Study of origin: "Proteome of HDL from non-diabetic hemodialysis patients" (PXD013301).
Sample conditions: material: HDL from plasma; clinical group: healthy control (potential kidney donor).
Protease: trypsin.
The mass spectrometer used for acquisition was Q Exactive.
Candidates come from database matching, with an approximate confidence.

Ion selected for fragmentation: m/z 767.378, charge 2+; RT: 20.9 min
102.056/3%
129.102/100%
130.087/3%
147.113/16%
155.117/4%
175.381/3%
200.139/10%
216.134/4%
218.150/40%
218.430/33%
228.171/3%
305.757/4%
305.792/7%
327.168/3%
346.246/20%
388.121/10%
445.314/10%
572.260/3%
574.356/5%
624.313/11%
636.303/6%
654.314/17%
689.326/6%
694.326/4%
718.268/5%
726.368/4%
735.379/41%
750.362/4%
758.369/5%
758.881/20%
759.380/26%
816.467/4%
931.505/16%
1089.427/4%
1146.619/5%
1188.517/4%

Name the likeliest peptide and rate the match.
[Gln->pyro-Glu]-QEM[Oxidation]SKDLEEVKAK, high

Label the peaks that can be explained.
102.056 Imm-E; 129.102 y1-18; 130.087 y1-17; 147.113 y1; 200.139 y2-18; 218.150 y2; 346.246 y3; 388.121 b3; 445.314 y4; 574.356 y5; 694.326 b12^2; 718.268 b6; 735.379 precursor-64^2; 758.369 precursor-18^2; 816.467 y7; 931.505 y8; 1089.427 b9; 1146.619 y10; 1188.517 b10

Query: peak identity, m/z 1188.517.
The annotation at m/z 1188.517 is b10, which stands for the first 10 residues (QEMSKDLEEV), charge 1+.

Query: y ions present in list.
y1, y2, y3, y4, y5, y7, y8 and y10.

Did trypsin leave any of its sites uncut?
The sequence shows 2: after K5 and K11.

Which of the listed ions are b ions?
b3, b6, b9, b10 and b12.